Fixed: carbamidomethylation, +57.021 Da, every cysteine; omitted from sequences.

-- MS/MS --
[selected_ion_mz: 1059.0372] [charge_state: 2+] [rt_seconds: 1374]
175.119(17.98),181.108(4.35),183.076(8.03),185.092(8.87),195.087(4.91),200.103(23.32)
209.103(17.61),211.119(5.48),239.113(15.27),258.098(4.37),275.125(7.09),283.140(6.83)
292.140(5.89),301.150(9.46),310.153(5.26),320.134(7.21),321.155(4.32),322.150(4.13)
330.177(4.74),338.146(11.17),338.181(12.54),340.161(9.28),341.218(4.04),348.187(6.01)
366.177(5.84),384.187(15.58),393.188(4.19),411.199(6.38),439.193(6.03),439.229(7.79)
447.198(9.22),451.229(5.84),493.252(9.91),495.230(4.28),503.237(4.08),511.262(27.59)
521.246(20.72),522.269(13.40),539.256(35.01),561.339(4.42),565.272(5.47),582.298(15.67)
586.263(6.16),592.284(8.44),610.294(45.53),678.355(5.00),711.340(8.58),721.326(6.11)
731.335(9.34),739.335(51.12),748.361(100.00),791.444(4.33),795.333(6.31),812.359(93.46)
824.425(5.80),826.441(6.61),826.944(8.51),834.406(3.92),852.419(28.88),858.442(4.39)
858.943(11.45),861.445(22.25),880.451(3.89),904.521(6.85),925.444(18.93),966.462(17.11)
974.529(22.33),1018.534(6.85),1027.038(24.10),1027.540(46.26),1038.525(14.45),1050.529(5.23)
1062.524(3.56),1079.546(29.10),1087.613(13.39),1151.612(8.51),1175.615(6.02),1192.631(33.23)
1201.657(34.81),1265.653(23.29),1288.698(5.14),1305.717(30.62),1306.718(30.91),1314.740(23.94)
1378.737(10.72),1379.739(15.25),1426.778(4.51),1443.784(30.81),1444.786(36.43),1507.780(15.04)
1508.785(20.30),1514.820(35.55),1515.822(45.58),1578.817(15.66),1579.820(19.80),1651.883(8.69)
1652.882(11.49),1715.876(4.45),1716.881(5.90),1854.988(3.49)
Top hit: AQTTHAEINLLIPEM[Oxidation]TYR 0.99
Calculated monoisotopic mass: 2116.0623 Da; Error: -1.2 ppm; Matched intensity: 91%; Cleavages seen: 15 of 17; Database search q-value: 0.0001; From protein: YvlB/LiaX N-terminal domain-containing protein (Cthe_2130, A3DHA6); Residues whose order the peaks leave open: A1-Q2, P13-E14
Assigned peaks:
- y1+, 175.119
- internal HA-CO, 181.108
- b2-NH3+, 183.076
- b2+, 200.103
- internal HA, 209.103
- internal TH-CO, 211.119
- internal TH, 239.113
- b3-H2O+, 283.140
- internal THA-H2O, 292.140
- b3+, 301.150
- internal THA, 310.153
- internal HAE-H2O, 320.134
- y2-NH3+, 321.155
- internal TTH-H2O, 322.150
- internal HAE, 338.146
- y2+, 338.181
- internal TTH, 340.161
- internal INL, 341.218
- b4-H2O+, 384.187
- internal TTHA, 411.199
- internal THAE, 439.193
- y3+, 439.229
- internal HAEI, 451.229
- a5+, 511.262
- b5-H2O+, 521.246
- y4-CH4SO+, 522.269
- b5+, 539.256
- a6+, 582.298
- y4+, 586.263
- b6-H2O+, 592.284
- b6+, 610.294
- a7+, 711.340
- b7-H2O+, 721.326
- b7+, 739.335
- y6-CH4SO+, 748.361
- y6-NH3+, 795.333
- y6+, 812.359
- a8+, 824.425
- y14-CH4SO++, 826.441
- y14-CH4SO++ isotope, 826.944
- b8-H2O+, 834.406
- b8+, 852.419
- y14++, 858.442
- y7-CH4SO+, 861.445
- y7+, 925.444
- b9+, 966.462
- y8-CH4SO+, 974.529
- prec-CH4SO++, 1027.038
- prec-CH4SO++ isotope, 1027.540
- y8+, 1038.525
- prec-NH3++, 1050.529
- b10-NH3+, 1062.524
- b10+, 1079.546
- y9-CH4SO+, 1087.613
- y9+, 1151.612
- b11+, 1192.631
- y10-CH4SO+, 1201.657
- y10+, 1265.653
- b12-NH3+, 1288.698
- b12+, 1305.717
- b12+ isotope, 1306.718
- y11-CH4SO+, 1314.740
- y11+, 1378.737
- y11+ isotope, 1379.739
- y12-CH4SO+, 1443.784
- y12-CH4SO+ isotope, 1444.786
- y12+, 1507.780
- y12+ isotope, 1508.785
- y13-CH4SO+, 1514.820
- y13-CH4SO+ isotope, 1515.822
- y13+, 1578.817
- y13+ isotope, 1579.820
- y14-CH4SO+, 1651.883
- y14-CH4SO+ isotope, 1652.882
- y14+, 1715.876
- y14+ isotope, 1716.881

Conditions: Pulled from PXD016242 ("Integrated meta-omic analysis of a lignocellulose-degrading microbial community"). Conditions of this sample: organism: SEM1b microbial consortium (Ruminiclostridium thermocellum, Coprothermobacter proteolyticus, Methanothermobacter thermautotrophicus and others); material: cells from culture; medium: spruce cellulose medium; time: 18 h. Digestion enzyme: trypsin. Spectra from Q Exactive, fragmentation method HCD.